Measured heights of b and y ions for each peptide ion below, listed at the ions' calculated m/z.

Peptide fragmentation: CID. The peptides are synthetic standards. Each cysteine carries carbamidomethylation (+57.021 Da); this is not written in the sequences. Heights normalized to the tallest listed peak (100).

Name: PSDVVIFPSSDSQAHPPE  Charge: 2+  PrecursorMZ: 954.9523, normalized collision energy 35
300.1190 Th / 6 "b3"
342.1660 Th / 5 "y3"
399.1874 Th / 9 "b4"
498.2558 Th / 18 "b5"
611.3399 Th / 20 "b6"
758.4083 Th / 29 "b7"
765.3526 Th / 5 "y7"
832.8994 Th / 1 "b16++"
855.4611 Th / 2 "b8"
880.3795 Th / 2 "y8"
881.4258 Th / 3 "b17++"
967.4116 Th / 1 "y9"
1054.4436 Th / 5 "y10"
1144.5521 Th / 2 "b11"
1151.4963 Th / 100 "y11"
1298.5648 Th / 59 "y12"
1411.6488 Th / 24 "y13"
1430.6798 Th / 1 "b14"
1510.7173 Th / 7 "y14"
1567.7388 Th / 9 "b15"

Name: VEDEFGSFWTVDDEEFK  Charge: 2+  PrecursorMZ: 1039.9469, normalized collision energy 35
344.1452 Th / 3 "b3"
423.2238 Th / 4 "y3"
473.1878 Th / 5 "b4"
491.7218 Th / 3 "y8++"
552.2664 Th / 8 "y4"
584.7615 Th / 2 "y9++"
620.2562 Th / 9 "b5"
658.2957 Th / 2 "y10++"
667.2933 Th / 16 "y5"
677.2777 Th / 4 "b6"
701.8117 Th / 2 "y11++"
730.3224 Th / 3 "y12++"
764.3098 Th / 10 "b7"
782.3203 Th / 73 "y6"
803.8566 Th / 5 "y13++"
868.3779 Th / 5 "y14++"
881.3887 Th / 35 "y7"
911.3781 Th / 27 "b8"
925.8914 Th / 7 "y15++"
982.4364 Th / 89 "y8"
990.4127 Th / 5 "y16++"
1097.4574 Th / 22 "b9"
1168.5157 Th / 100 "y9"
1198.5051 Th / 11 "b10"
1297.5735 Th / 19 "b11"
1315.5841 Th / 39 "y10"
1402.6161 Th / 21 "y11"
1412.6005 Th / 7 "b12"
1459.6376 Th / 47 "y12"
1527.6274 Th / 4 "b13"
1606.7061 Th / 14 "y13"
1656.6700 Th / 3 "b14"
1735.7487 Th / 2 "y14"
1785.7126 Th / 3 "b15"
1850.7755 Th / 2 "y15"
1932.7810 Th / 3 "b16"

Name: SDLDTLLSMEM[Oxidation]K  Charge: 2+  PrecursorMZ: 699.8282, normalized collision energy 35
294.1482 Th / 4 "y2"
316.1503 Th / 3 "b3"
423.1908 Th / 13 "y3"
431.1772 Th / 7 "b4"
484.7432 Th / 1 "y8++"
532.2249 Th / 10 "b5"
542.2567 Th / 1 "y9++"
554.2313 Th / 31 "y4"
598.7987 Th / 15 "y10++"
641.2633 Th / 100 "y5"
645.3090 Th / 35 "b6"
656.3122 Th / 7 "y11++"
754.3474 Th / 62 "y6"
758.3931 Th / 57 "b7"
845.4251 Th / 19 "b8"
867.4315 Th / 18 "y7"
968.4791 Th / 15 "y8"
976.4656 Th / 8 "b9"
1083.5061 Th / 14 "y9"
1105.5082 Th / 4 "b10"
1196.5901 Th / 3 "y10"
1252.5436 Th / 8 "b11"

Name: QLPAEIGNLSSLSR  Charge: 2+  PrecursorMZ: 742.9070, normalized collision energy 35
242.1499 Th / 5 "b2"
262.1510 Th / 3 "y2"
375.2350 Th / 3 "y3"
462.2671 Th / 11 "y4"
539.2824 Th / 3 "b5"
549.2991 Th / 17 "y5"
622.3357 Th / 100 "y12++"
652.3665 Th / 8 "b6"
662.3832 Th / 5 "y6"
678.8777 Th / 4 "y13++"
709.3879 Th / 3 "b7"
776.4261 Th / 8 "y7"
833.4476 Th / 52 "y8"
936.5149 Th / 4 "b9"
946.5316 Th / 24 "y9"
1023.5469 Th / 4 "b10"
1075.5742 Th / 8 "y10"
1146.6113 Th / 1 "y11"
1223.6631 Th / 1 "b12"
1243.6641 Th / 49 "y12"

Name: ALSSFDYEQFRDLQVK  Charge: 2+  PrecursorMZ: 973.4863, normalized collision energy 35
374.2398 Th / 7 "y3"
487.3239 Th / 47 "y4"
506.2609 Th / 3 "b5"
517.2931 Th / 3 "y8++"
581.8144 Th / 4 "y9++"
602.3508 Th / 13 "y5"
621.2878 Th / 15 "b6"
663.3461 Th / 61 "y10++"
672.8146 Th / 6 "b11++"
720.8595 Th / 20 "y11++"
730.3281 Th / 19 "b12++"
758.4519 Th / 40 "y6"
784.3512 Th / 6 "b7"
786.8701 Th / 13 "b13++"
794.3937 Th / 30 "y12++"
837.9097 Th / 41 "y13++"
850.8994 Th / 20 "b14++"
881.4258 Th / 100 "y14++"
900.4336 Th / 26 "b15++"
905.5203 Th / 43 "y7"
913.3938 Th / 8 "b8"
937.9678 Th / 10 "y15++"
1033.5789 Th / 45 "y8"
1041.4524 Th / 7 "b9"
1162.6215 Th / 42 "y9"
1188.5208 Th / 10 "b10"
1325.6848 Th / 88 "y10"
1344.6219 Th / 22 "b11"
1440.7118 Th / 28 "y11"
1459.6488 Th / 80 "b12"
1572.7329 Th / 33 "b13"
1587.7802 Th / 8 "y12"
1674.8123 Th / 4 "y13"
1700.7915 Th / 44 "b14"
1761.8442 Th / 5 "y14"
1799.8599 Th / 21 "b15"

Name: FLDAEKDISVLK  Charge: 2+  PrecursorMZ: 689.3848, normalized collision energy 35
260.1969 Th / 8 "y2"
261.1598 Th / 6 "b2"
359.2653 Th / 3 "y3"
376.1867 Th / 11 "b3"
401.7553 Th / 2 "y7++"
446.2973 Th / 9 "y4"
447.2238 Th / 4 "b4"
501.7951 Th / 14 "y9++"
559.3813 Th / 100 "y5"
576.2664 Th / 8 "b5"
616.3321 Th / 20 "b11++"
674.4083 Th / 18 "y6"
704.3614 Th / 3 "b6"
802.5033 Th / 29 "y7"
819.3883 Th / 25 "b7"
931.5459 Th / 19 "y8"
932.4724 Th / 17 "b8"
1002.5830 Th / 20 "y9"
1019.5044 Th / 6 "b9"
1117.6100 Th / 36 "y10"
1118.5729 Th / 36 "b10"
1230.6940 Th / 1 "y11"
1231.6569 Th / 13 "b11"

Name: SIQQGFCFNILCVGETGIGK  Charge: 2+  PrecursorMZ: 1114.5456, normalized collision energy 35
329.1819 Th / 2 "b3"
374.2398 Th / 8 "y4"
457.2405 Th / 4 "b4"
475.2875 Th / 13 "y5"
514.2620 Th / 6 "b5"
517.2710 Th / 2 "y10++"
573.8130 Th / 4 "y11++"
604.3301 Th / 9 "y6"
630.8345 Th / 1 "y12++"
661.3304 Th / 77 "b6"
760.4199 Th / 36 "y8"
784.3840 Th / 6 "y14++"
821.3610 Th / 7 "b7"
857.9182 Th / 5 "y15++"
886.4290 Th / 7 "y16++"
920.4506 Th / 100 "y9"
950.4583 Th / 24 "y17++"
968.4294 Th / 16 "b8"
1014.4875 Th / 63 "y18++"
1033.5347 Th / 99 "y10"
1071.0295 Th / 33 "y19++"
1082.4724 Th / 53 "b9"
1146.6188 Th / 30 "y11"
1195.5564 Th / 40 "b10"
1260.6616 Th / 49 "y12"
1308.6405 Th / 32 "b11"
1407.7301 Th / 34 "y13"
1468.6711 Th / 17 "b12"
1567.7396 Th / 86 "b13"
1624.7610 Th / 5 "b14"
1714.8291 Th / 18 "y15"
1753.8036 Th / 17 "b15"
1771.8506 Th / 33 "y16"
1854.8513 Th / 12 "b16"
1899.9092 Th / 4 "y17"
1911.8728 Th / 2 "b17"

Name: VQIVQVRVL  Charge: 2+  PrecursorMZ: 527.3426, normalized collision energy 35
228.1343 Th / 48 "b2"
231.1703 Th / 7 "y2"
341.2183 Th / 33 "b3"
387.2714 Th / 28 "y3"
412.2610 Th / 23 "b7++"
413.7791 Th / 11 "y7++"
440.2867 Th / 18 "b4"
461.7953 Th / 62 "b8++"
477.8084 Th / 7 "y8++"
486.3398 Th / 21 "y4"
568.3453 Th / 9 "b5"
614.3984 Th / 42 "y5"
667.4138 Th / 16 "b6"
713.4669 Th / 64 "y6"
823.5148 Th / 19 "b7"
826.5509 Th / 100 "y7"
922.5833 Th / 2 "b8"

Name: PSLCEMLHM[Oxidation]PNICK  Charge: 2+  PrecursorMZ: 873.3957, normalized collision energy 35
298.1761 Th / 1 "b3"
307.1435 Th / 17 "y2"
420.2275 Th / 8 "y3"
458.2068 Th / 8 "b4"
534.2704 Th / 7 "y4"
558.2377 Th / 2 "b9++"
587.2494 Th / 11 "b5"
631.3232 Th / 100 "y5"
644.7960 Th / 2 "y10++"
663.7856 Th / 11 "b11++"
718.2899 Th / 11 "b6"
720.3276 Th / 10 "b12++"
724.8113 Th / 10 "y11++"
778.3586 Th / 47 "y6"
781.3533 Th / 17 "y12++"
800.3430 Th / 20 "b13++"
824.8693 Th / 20 "y13++"
831.3739 Th / 28 "b7"
915.4175 Th / 54 "y7"
968.4329 Th / 57 "b8"
1028.5016 Th / 18 "y8"
1115.4683 Th / 77 "b9"
1159.5421 Th / 18 "y9"
1212.5210 Th / 2 "b10"
1288.5847 Th / 12 "y10"
1326.5640 Th / 9 "b11"
1439.6479 Th / 27 "b12"
1448.6154 Th / 6 "y11"
1599.6786 Th / 3 "b13"

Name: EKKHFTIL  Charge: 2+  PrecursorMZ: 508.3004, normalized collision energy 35
245.1860 Th / 16 "y2"
258.1448 Th / 2 "b2"
346.2336 Th / 5 "y3"
386.2398 Th / 16 "b3"
442.7531 Th / 100 "b7++"
443.7791 Th / 35 "y7++"
493.3021 Th / 12 "y4"
630.3610 Th / 33 "y5"
670.3671 Th / 5 "b5"
758.4559 Th / 14 "y6"
771.4148 Th / 9 "b6"
884.4988 Th / 2 "b7"

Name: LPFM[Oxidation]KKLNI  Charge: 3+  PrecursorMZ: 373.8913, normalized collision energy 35
132.1019 Th / 3 "y1"
211.1441 Th / 2 "b2"
246.1448 Th / 1 "y2"
308.2130 Th / 3 "y5++"
317.1751 Th / 2 "b5++"
358.2125 Th / 27 "b3"
359.2289 Th / 8 "y3"
437.7646 Th / 2 "b7++"
455.2650 Th / 12 "y7++"
487.3239 Th / 4 "y4"
494.7860 Th / 16 "b8++"
503.7914 Th / 100 "y8++"
615.4188 Th / 2 "y5"
633.3429 Th / 1 "b5"

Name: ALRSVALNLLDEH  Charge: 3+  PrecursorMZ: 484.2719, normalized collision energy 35
156.0768 Th / 8 "y1"
171.1184 Th / 2 "b3++"
185.1284 Th / 2 "b2"
200.5768 Th / 3 "y3++"
257.1188 Th / 4 "y4++"
285.1194 Th / 11 "y2"
299.6872 Th / 7 "b6++"
313.6609 Th / 6 "y5++"
341.2296 Th / 4 "b3"
356.2292 Th / 16 "b7++"
370.6823 Th / 15 "y6++"
400.1463 Th / 59 "y3"
413.2507 Th / 42 "b8++"
427.2243 Th / 17 "y7++"
428.2616 Th / 11 "b4"
462.7429 Th / 16 "y8++"
469.7927 Th / 45 "b9++"
512.2771 Th / 8 "y9++"
513.2303 Th / 100 "y4"
526.3348 Th / 25 "b10++"
527.3300 Th / 5 "b5"
555.7931 Th / 3 "y10++"
583.8482 Th / 6 "b11++"
598.3671 Th / 21 "b6"
626.3144 Th / 30 "y5"
633.8437 Th / 2 "y11++"
648.3695 Th / 18 "b12++"
690.3857 Th / 1 "y12++"
711.4512 Th / 17 "b7"
740.3574 Th / 18 "y6"
825.4941 Th / 25 "b8"
853.4414 Th / 5 "y7"
938.5782 Th / 8 "b9"